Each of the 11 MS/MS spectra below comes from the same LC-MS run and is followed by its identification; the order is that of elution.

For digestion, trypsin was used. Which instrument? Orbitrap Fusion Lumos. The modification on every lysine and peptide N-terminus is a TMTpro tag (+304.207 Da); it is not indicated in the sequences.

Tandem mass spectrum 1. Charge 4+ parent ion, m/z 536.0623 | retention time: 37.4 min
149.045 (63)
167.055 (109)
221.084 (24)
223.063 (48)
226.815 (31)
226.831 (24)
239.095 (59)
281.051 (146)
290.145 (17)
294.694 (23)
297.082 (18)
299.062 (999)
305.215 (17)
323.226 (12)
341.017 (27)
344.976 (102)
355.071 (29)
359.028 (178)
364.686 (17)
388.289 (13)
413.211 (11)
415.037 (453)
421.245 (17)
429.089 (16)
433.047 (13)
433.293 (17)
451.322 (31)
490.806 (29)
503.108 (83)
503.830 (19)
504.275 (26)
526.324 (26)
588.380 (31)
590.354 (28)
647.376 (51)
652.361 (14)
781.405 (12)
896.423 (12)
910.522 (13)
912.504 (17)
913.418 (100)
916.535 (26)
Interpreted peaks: y2 2+ at 294.694, tag ion at 305.215, b2 2+ at 433.293, y1 at 451.322, y2 at 588.380, b5 2+ at 590.354, b6 2+ at 647.376
Candidate: QKNAENPYHK 90%

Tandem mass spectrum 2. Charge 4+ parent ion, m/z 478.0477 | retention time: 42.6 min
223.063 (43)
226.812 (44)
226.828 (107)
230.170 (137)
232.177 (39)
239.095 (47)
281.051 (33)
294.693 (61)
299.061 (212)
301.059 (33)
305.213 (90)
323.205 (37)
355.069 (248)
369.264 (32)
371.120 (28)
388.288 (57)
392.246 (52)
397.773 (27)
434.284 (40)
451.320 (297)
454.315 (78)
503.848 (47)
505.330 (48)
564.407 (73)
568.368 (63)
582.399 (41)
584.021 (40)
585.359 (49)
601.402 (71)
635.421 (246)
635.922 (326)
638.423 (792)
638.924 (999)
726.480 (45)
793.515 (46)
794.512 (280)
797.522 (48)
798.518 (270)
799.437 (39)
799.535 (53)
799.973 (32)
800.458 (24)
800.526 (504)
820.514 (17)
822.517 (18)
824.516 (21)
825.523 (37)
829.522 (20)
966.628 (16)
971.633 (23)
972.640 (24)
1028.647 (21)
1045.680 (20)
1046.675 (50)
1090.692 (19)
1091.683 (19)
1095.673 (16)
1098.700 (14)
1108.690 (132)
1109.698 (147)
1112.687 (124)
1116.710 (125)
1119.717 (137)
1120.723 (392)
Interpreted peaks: y2 2+ at 294.693, tag ion at 305.213, y3 2+ at 323.205, b1 2+ at 369.264, b2 2+ at 397.773, y1 at 451.320, b3 2+ at 454.315, b4 2+ at 503.848, b5 2+ at 568.368
Candidate: KGIVEEGHK 90%

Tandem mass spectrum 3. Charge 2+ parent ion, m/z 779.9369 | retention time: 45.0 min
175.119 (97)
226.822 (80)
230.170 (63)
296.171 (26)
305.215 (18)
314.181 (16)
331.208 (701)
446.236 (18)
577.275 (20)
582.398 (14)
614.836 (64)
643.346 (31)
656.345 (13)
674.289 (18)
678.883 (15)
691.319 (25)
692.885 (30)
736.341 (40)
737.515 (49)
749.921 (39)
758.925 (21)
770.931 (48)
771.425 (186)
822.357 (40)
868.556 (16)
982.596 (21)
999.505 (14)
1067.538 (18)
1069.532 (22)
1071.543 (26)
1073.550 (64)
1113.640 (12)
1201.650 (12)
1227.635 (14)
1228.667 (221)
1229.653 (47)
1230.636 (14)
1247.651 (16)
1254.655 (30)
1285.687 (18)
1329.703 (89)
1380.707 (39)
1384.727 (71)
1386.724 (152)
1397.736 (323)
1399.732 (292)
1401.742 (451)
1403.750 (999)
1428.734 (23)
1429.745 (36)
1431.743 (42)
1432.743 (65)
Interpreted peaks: y1 at 175.119, tag ion at 305.215, y3-NH3 at 314.181, y3 at 331.208, y4 at 446.236, y5 at 577.275, b5 2+ at 614.836, b6 2+ at 643.346, y6-NH3 at 674.289, y6 at 691.319, b7 2+ at 692.885, b1 at 737.515, precursor-H2O 2+ at 770.931, precursor-NH3 2+ at 771.425, y7 at 822.357, b2 at 868.556, b3 at 982.596, b4 at 1113.640, b5 at 1228.667, b6 at 1285.687
Candidate: KMNMDGVR 99%

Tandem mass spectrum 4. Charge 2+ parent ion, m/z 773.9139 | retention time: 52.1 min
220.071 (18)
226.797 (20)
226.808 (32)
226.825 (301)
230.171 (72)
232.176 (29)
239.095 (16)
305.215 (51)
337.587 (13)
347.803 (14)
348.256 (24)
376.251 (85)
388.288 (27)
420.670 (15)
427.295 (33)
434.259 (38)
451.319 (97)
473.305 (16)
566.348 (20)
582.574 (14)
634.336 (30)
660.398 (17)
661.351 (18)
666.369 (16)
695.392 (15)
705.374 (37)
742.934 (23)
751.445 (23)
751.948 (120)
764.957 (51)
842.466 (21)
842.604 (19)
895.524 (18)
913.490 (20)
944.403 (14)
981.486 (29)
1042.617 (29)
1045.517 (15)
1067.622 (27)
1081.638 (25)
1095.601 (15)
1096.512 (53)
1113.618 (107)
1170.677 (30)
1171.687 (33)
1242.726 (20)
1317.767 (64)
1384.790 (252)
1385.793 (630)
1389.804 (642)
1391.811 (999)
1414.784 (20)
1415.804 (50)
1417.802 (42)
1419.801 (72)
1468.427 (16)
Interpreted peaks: tag ion at 305.215, b1 at 434.259, y1 at 451.319, y2 at 566.348, b3 at 634.336, y3 at 695.392, b4 at 705.374, y4 at 842.466, y5 at 913.490, b6 at 981.486, b7 at 1096.512
Candidate: EAEAFEDK 90%

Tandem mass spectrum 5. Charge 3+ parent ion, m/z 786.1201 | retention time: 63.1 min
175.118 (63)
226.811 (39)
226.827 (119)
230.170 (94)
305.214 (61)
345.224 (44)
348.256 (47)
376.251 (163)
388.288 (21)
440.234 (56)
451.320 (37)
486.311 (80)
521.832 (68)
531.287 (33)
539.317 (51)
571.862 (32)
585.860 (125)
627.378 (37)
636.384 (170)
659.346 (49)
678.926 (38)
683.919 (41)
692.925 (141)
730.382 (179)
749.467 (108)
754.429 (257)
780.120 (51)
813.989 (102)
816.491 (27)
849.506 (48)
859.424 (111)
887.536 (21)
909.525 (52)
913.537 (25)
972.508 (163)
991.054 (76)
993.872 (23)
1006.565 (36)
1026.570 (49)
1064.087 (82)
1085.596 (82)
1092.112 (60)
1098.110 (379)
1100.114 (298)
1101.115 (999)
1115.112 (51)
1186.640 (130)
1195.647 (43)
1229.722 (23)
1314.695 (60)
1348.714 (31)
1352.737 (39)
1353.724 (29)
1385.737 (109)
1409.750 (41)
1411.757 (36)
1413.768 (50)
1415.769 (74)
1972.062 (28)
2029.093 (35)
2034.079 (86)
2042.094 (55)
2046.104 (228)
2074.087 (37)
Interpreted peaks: y1 at 175.118, tag ion at 305.214, y3 at 345.224, a1 at 348.256, b1 at 376.251, b3 2+ at 486.311, b4 2+ at 521.832, y5 at 531.287, b2 at 539.317, b5 2+ at 585.860, b6-H2O 2+ at 627.378, b6 2+ at 636.384, y6 at 659.346, b7-H2O 2+ at 683.919, b7 2+ at 692.925, y7 at 730.382, b8 2+ at 749.467, precursor-H2O 3+ at 780.120, b9 2+ at 813.989, b10 2+ at 849.506, y8 at 859.424, y14 2+ at 909.525, b11 2+ at 913.537, y9 at 972.508, y15 2+ at 991.054, b13 2+ at 1006.565, y10 at 1085.596, y11 at 1186.640, y12 at 1314.695, y13 at 1385.737
Candidate: AYKAQTILEAQGEVAR 99%

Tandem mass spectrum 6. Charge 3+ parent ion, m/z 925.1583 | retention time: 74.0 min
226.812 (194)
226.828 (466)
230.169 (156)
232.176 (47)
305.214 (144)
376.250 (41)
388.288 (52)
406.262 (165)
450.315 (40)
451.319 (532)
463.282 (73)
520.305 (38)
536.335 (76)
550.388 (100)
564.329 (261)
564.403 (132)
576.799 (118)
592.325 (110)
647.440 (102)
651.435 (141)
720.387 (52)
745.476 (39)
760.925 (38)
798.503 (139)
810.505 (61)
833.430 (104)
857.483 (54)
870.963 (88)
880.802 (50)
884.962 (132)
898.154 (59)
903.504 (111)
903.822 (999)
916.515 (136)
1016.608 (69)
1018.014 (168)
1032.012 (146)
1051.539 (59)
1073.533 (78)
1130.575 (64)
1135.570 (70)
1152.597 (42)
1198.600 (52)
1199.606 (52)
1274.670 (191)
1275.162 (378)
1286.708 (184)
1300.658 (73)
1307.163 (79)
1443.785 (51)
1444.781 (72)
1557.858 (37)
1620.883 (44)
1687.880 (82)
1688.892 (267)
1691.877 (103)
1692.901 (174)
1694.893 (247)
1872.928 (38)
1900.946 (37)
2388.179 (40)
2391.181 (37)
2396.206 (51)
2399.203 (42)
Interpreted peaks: tag ion at 305.214, b1 at 406.262, y1 at 451.319, b2 at 463.282, a3 at 564.329, y2 at 564.403, b7 2+ at 576.799, b3 at 592.325, y3-CH4SO at 647.440, b4 at 720.387, y4-CH4SO at 810.505, y4-NH3 at 857.483, b13 2+ at 884.962, precursor-CH4SO 3+ at 903.822, b15 2+ at 1032.012, b7-NH3 at 1135.570, b7 at 1152.597, y11-CH4SO at 1557.858
Candidate: TGEQFERPVTVGYMYM(ox)LK 90%; or TGEQFERPVTVGYM(ox)YMLK 10%
Localization is not certain.
Probably mixed in: TGTPGDFAFTVK, 2+, precursor 925.02. Ions: y2 at 550.388, y3 at 651.435, y4 at 798.503, b6 at 833.430, y6 at 1016.608, b8 at 1051.539, b9 at 1198.600, y11 at 1443.785

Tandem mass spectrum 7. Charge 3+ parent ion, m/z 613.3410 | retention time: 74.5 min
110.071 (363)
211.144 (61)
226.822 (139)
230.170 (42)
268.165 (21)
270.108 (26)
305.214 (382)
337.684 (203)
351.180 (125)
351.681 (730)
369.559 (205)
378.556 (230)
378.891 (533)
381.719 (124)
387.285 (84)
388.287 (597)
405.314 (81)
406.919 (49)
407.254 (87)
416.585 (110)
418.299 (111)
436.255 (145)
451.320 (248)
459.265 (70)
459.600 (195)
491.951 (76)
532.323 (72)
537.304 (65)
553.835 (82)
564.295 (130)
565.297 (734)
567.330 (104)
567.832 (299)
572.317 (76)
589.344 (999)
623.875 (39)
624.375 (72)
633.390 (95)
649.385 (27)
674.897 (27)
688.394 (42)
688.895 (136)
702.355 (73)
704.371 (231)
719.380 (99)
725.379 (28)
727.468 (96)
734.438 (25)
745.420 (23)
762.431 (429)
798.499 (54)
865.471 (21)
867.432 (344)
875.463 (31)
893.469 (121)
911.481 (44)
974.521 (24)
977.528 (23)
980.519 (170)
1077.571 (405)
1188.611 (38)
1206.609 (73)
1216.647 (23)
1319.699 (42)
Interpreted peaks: tag ion at 305.214, b1 at 418.299, y1 at 451.320, b3 at 633.390, y3 at 727.468, a4 at 734.438, b4 at 762.431, y4 at 798.499, a5 at 865.471, b5-H2O at 875.463, b5 at 893.469, b8-H2O at 1206.609
Candidate: ISQEMM(ox)ALYK 90%
Probably mixed in: MEHKIEPLYDGPLFR, 4+, precursor 614.09. Ions: y4 at 532.323, b2 at 565.297, y5 at 589.344, b3 at 702.355, y6 at 704.371, y7 at 867.432, y8 at 980.519, y9 at 1077.571, y11 at 1319.699

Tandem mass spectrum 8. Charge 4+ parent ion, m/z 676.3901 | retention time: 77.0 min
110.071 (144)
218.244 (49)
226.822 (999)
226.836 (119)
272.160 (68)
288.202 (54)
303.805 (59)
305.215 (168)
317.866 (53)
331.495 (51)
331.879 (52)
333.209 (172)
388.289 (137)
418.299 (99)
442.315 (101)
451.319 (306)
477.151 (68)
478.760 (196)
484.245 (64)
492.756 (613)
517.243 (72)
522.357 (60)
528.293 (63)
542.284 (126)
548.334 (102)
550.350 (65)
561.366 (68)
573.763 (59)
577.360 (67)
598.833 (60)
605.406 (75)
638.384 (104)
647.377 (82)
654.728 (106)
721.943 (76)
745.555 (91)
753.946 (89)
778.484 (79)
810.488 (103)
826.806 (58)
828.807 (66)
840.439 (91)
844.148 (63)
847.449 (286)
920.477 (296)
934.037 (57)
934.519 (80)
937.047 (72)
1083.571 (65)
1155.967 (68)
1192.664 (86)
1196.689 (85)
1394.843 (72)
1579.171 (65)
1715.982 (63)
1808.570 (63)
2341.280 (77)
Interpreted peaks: Imm-H at 110.071, tag ion at 305.215, b1 at 418.299, y2 2+ at 442.315, y1 at 451.319, b6-NH3 2+ at 484.245, b6 2+ at 492.756, y4 2+ at 550.350, b8 2+ at 598.833, y7-CH4SO 2+ at 721.943, y7 2+ at 753.946, y8-CH4SO 2+ at 778.484, y8 2+ at 810.488, b5 at 847.449, b7 at 1083.571
Candidate: IEQGDHVIM(ox)FLTDKK 99%

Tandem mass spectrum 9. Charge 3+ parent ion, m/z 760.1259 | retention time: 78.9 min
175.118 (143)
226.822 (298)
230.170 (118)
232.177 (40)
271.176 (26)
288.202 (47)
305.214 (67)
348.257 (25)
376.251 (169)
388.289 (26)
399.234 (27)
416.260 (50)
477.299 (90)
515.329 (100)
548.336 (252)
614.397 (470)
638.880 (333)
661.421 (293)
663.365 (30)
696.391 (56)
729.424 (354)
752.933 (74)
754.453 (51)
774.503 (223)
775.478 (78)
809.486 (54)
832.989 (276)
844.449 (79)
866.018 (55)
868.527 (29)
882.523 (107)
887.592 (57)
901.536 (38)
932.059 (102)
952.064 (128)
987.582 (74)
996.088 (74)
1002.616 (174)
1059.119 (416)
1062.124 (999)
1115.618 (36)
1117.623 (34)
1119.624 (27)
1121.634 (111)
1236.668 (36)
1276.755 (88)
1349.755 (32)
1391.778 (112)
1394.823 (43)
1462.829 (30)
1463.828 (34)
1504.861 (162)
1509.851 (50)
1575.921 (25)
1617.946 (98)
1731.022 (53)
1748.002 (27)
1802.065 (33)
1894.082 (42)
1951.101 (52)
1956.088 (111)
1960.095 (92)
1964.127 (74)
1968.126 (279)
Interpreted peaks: y1 at 175.118, y2-NH3 at 271.176, y2 at 288.202, tag ion at 305.214, a1 at 348.257, b1 at 376.251, y3-NH3 at 399.234, y3 at 416.260, b2 at 477.299, y4 at 515.329, b3 at 548.336, y5 at 614.397, y8 2+ at 638.880, b4 at 661.421, internal-DKD at 663.365, y9 2+ at 696.391, y6 at 729.424, y10 2+ at 752.933, precursor-NH3 3+ at 754.453, b5 at 774.503, b9 2+ at 775.478, b10 2+ at 832.989, y7 at 844.449, y12 2+ at 866.018, b11 2+ at 882.523, b6 at 887.592, y13 2+ at 901.536, b12 2+ at 932.059, y14 2+ at 952.064, b13-NH3 2+ at 987.582, b13 2+ at 996.088, b7 at 1002.616, y8 at 1276.755, y9 at 1391.778, y10 at 1504.861, y11 at 1617.946, y12 at 1731.022, y13 at 1802.065
Candidate: ATALILDKDDVVQLR 99%

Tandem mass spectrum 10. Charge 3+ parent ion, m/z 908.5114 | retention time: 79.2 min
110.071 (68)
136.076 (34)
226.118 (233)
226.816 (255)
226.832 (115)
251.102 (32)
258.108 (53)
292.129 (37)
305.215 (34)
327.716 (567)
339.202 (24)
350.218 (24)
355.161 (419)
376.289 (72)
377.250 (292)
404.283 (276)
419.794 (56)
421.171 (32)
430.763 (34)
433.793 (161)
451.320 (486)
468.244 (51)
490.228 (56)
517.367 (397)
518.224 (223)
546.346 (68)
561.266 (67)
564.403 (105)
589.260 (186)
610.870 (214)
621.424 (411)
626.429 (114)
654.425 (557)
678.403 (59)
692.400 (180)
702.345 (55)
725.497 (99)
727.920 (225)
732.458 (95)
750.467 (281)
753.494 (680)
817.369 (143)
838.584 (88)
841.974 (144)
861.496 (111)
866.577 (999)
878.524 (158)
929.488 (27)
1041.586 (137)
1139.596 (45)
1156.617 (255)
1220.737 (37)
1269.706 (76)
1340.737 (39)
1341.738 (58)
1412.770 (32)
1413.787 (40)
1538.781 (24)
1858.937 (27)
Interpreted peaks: Imm-H at 110.071, Imm-Y at 136.076, internal-PQ at 226.118, internal-QE at 258.108, internal-YQ at 292.129, tag ion at 305.215, b3 2+ at 327.716, internal-IPQ at 339.202, internal-LHV at 350.218, internal-PQE at 355.161, a1 at 376.289, b4 2+ at 377.250, b1 at 404.283, internal-QEY at 421.171, y5-H2O 2+ at 430.763, b5 2+ at 433.793, y1 at 451.320, internal-IPQE at 468.244, b2 at 517.367, internal-PQEY at 518.224, b7 2+ at 546.346, y2 at 564.403, internal-PQEYA at 589.260, b8 2+ at 610.870, y3 at 621.424, a3 at 626.429, b3 at 654.425, b9 2+ at 692.400, internal-PQEYAI at 702.345, a4 at 725.497, b10 2+ at 727.920, y4-H2O at 732.458, y4 at 750.467, b4 at 753.494, a5 at 838.584, b12 2+ at 841.974, y5-NH3 at 861.496, b5 at 866.577, y5 at 878.524, y13 2+ at 929.488, y6 at 1041.586, y7-NH3 at 1139.596, y7 at 1156.617, b8 at 1220.737, y8 at 1269.706, y9 at 1340.737, y9 isotope at 1341.738
Candidate: VLHVIPQEYAIDYQEGIK 99%

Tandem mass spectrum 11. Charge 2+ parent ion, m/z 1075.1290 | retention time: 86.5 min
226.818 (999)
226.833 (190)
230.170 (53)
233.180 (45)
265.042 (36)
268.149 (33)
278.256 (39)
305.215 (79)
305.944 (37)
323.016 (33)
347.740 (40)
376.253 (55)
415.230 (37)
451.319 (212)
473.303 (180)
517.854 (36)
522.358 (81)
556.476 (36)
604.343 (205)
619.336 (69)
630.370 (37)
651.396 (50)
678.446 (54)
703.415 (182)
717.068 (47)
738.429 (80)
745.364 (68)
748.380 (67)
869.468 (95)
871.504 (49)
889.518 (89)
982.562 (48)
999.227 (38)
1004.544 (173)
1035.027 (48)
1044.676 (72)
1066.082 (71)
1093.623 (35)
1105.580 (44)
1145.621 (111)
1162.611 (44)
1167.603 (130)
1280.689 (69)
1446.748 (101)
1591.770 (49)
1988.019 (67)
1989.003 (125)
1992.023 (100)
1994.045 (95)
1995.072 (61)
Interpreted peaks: tag ion at 305.215, b1 at 376.253, y1 at 451.319, b4 at 619.336, y3 at 678.446, b5 at 748.380, y7 at 1044.676, b8 at 1105.580, b9 at 1162.611
Candidate: AAGDEPLFGPVLNIK 90%